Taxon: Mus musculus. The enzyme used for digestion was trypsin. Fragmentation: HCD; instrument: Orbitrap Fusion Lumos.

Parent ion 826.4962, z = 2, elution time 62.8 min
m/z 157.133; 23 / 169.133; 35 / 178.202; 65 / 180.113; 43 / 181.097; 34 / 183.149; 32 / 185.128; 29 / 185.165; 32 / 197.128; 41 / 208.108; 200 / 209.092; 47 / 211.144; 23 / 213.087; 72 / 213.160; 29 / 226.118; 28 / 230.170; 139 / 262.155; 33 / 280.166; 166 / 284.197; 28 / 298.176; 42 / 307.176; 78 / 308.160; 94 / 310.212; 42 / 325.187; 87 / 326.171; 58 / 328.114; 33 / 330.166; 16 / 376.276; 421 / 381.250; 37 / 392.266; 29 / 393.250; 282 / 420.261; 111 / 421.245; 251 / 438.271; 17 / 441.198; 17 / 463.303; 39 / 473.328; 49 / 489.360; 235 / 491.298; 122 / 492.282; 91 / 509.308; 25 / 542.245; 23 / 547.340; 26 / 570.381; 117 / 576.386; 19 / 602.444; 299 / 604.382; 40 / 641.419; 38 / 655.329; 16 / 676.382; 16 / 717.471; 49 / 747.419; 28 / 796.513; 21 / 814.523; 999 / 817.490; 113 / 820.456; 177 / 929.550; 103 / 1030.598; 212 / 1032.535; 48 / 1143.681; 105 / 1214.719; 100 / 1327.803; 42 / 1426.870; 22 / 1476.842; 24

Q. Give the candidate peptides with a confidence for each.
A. QPVLAITDPDIIK[TMT6plex] [0.99]

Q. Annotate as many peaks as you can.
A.
- 376.276: y1
- 489.360: y2
- 602.444: y3
- 717.471: y4
- 814.523: y5
- 929.550: y6
- 1030.598: y7
- 1143.681: y8
- 1214.719: y9
- 1327.803: y10
- 1426.870: y11
- 226.118: b2
- 325.187: b3
- 438.271: b4
- 509.308: b5
- 796.513: y5-H2O
- 208.108: b2-H2O
- 209.092: b2-NH3
- 307.176: b3-H2O
- 308.160: b3-NH3
- 420.261: b4-H2O
- 421.245: b4-NH3
- 491.298: b5-H2O
- 492.282: b5-NH3
- 604.382: b6-H2O
- 820.456: b8-H2O
- 1032.535: b10-H2O
- 817.490: precursor-H2O^2+
- 157.133: int. LA-CO
- 169.133: int. PV-CO
- 185.128: int. LA
- 185.165: int. VL-CO
- 197.128: int. PV
- 213.087: int. DP
- 213.160: int. VL
- 284.197: int. VLA
- 310.212: int. PVL
- 326.171: int. PDI
- 328.114: int. DPD
- 330.166: int. ITD
- 381.250: int. PVLA
- 441.198: int. DPDI
- 230.170: cleaved tag

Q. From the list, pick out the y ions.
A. y1, y2, y3, y4, y5, y6, y7, y8, y9, y10 and y11.